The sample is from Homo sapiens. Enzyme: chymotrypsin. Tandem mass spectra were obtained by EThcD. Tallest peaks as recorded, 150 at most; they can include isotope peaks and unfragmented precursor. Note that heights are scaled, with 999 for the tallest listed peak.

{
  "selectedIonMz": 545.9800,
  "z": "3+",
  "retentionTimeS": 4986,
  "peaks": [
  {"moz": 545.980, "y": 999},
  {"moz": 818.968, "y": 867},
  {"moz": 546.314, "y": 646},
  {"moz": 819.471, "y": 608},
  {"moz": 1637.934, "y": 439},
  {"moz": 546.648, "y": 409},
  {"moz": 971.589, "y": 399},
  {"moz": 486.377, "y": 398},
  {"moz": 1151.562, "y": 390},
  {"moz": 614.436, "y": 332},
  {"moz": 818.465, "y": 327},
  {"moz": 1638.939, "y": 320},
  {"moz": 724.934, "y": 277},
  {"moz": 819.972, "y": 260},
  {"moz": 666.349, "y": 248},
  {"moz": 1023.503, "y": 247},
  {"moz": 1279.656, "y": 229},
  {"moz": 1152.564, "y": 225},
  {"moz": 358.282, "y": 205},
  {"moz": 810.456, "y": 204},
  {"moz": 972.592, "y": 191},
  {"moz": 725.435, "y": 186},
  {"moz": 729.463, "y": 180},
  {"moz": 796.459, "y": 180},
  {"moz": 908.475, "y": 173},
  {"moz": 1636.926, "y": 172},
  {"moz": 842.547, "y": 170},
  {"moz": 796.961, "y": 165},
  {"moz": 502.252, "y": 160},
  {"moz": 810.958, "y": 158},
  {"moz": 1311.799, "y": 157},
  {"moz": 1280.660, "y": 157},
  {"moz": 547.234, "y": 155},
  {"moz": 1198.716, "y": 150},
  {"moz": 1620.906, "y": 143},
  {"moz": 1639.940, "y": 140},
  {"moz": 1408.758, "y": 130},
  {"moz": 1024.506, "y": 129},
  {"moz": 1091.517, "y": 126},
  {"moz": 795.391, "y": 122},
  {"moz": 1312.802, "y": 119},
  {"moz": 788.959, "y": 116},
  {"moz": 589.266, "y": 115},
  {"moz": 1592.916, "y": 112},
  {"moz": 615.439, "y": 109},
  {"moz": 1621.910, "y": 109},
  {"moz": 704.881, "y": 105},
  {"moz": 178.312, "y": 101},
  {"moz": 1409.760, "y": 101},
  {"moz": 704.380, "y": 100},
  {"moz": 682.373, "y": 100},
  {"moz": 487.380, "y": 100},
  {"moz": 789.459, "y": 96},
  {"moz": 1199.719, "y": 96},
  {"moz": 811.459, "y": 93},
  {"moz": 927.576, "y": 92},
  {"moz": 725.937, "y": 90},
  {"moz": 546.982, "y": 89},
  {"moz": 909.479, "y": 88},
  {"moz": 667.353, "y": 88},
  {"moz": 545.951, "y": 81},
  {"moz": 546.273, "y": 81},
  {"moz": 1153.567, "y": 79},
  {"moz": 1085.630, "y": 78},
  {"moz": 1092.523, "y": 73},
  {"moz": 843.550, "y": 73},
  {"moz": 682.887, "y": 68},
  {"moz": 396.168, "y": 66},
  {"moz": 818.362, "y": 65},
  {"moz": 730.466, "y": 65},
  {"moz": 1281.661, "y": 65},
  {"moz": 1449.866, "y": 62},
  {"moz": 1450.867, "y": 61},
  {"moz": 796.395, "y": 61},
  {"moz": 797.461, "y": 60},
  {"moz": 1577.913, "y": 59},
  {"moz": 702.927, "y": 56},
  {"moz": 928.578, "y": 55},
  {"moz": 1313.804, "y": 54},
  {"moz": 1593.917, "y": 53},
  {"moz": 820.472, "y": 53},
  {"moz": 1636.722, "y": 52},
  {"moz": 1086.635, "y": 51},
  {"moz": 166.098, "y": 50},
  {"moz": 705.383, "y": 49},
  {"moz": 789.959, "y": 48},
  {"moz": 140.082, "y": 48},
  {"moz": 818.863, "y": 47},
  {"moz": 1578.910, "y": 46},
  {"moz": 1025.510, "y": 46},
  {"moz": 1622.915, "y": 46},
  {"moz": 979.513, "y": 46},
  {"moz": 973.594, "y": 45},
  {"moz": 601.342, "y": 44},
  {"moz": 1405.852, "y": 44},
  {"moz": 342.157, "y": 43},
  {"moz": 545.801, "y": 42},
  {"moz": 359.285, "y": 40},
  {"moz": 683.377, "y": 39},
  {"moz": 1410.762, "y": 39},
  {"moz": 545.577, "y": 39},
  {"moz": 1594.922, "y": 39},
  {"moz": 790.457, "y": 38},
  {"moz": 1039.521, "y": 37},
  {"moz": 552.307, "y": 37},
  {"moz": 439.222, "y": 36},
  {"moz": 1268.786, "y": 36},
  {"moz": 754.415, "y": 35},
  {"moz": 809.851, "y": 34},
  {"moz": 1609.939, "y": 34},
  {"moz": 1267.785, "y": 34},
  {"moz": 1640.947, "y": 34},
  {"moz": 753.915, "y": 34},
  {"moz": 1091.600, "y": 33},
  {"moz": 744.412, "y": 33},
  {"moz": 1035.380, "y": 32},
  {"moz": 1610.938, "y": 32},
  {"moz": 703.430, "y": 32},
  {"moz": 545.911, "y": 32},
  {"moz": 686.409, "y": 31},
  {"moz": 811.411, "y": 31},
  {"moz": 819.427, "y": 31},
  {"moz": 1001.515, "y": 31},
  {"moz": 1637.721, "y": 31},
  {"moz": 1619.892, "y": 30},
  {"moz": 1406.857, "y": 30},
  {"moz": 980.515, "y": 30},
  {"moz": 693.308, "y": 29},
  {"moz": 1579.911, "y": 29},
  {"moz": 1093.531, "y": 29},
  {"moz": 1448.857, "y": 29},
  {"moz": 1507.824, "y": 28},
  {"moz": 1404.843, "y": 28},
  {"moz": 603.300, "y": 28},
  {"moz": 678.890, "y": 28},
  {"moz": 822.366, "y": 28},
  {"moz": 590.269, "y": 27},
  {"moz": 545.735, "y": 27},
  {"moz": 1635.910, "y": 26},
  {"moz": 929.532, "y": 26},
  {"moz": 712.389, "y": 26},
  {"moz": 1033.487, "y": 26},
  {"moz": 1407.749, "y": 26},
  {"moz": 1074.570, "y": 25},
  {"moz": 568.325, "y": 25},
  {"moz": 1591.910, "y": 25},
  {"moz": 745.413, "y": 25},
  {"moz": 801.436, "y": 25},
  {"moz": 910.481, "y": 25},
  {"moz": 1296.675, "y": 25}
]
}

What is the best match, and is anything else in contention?
- LVKKQDIENILHW	secure, 99%

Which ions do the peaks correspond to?
342.157	y2
358.282	c3
359.285	c3 M+1
439.222	z3
486.377	c4
487.380	c4 M+1
545.980	precursor 3+
546.314	precursor 3+ M+1
546.648	precursor 3+ M+2
546.982	precursor 3+ M+3
552.307	z4
568.325	y4
614.436	c5
615.439	c5 M+1
666.349	z5
667.353	z5+H
682.373	y5
683.377	y5 M+1
704.380	z11 2+
704.881	z11 2+ M+1
705.383	z11 2+ M+2
712.389	y11 2+
724.934	c12 2+
725.435	c12 2+ M+1
725.937	c12 2+ M+2
729.463	c6
730.466	c6 M+1
753.915	z12 2+
754.415	z12 2+ M+1
796.395	z6+H
811.411	y6
818.465	precursor 2+
842.547	c7
843.550	c7 M+1
908.475	z7
909.479	z7+H
910.481	z7+H M+1
971.589	c8
972.592	c8 M+1
973.594	c8 M+2
1023.503	z8
1024.506	z8+H
1025.510	z8+H M+1
1039.521	y8
1085.630	c9
1086.635	c9 M+1
1151.562	z9
1152.564	z9+H
1153.567	z9+H M+1
1198.716	c10
1199.719	c10 M+1
1279.656	z10
1280.660	z10+H
1281.661	z10+H M+1
1311.799	c11
1312.802	c11 M+1
1313.804	c11 M+2
1407.749	z11
1408.758	z11+H
1409.760	z11+H M+1
1410.762	z11+H M+2
1448.857	c12
1507.824	z12+H